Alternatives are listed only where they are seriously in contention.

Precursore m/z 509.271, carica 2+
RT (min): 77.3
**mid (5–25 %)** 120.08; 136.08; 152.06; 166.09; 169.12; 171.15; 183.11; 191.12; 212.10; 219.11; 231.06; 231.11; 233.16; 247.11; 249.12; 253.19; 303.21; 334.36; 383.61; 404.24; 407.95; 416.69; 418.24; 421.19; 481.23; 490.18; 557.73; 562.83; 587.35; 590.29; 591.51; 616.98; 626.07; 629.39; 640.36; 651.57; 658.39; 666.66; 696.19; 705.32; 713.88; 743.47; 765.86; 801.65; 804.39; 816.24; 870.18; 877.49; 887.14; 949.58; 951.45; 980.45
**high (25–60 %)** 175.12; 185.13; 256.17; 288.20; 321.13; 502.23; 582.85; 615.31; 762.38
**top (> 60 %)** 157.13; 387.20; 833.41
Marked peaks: 175.12: y1, 387.20: y3, 502.23: y4, 615.31: y5, 762.38: y6, 833.41: y7, 185.13: b2, 256.17: b3, 157.13: a2, 191.12: AF-28 internal, 219.11: AF internal, 120.08: imm. F
Leading candidate: ALAFIDPDR
Confidence: very high, 99%
Other candidates: none
Mods: none
Chemical formula: C46H72N12O14
Calculated mass: 1016.5291 Da
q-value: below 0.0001
Protein: Phytoene dehydrogenase (PDS, Q6J213)
Location: 248-256

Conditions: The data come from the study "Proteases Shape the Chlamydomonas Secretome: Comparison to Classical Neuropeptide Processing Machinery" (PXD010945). The sample was sourced from Chlamydomonas reinhardtii. Sample conditions: material: soluble secretome of mating gametes; extract: SDS-PAGE gel slice, tryptic digest. The enzyme used for digestion was trypsin. Spectrometer: Orbitrap Fusion.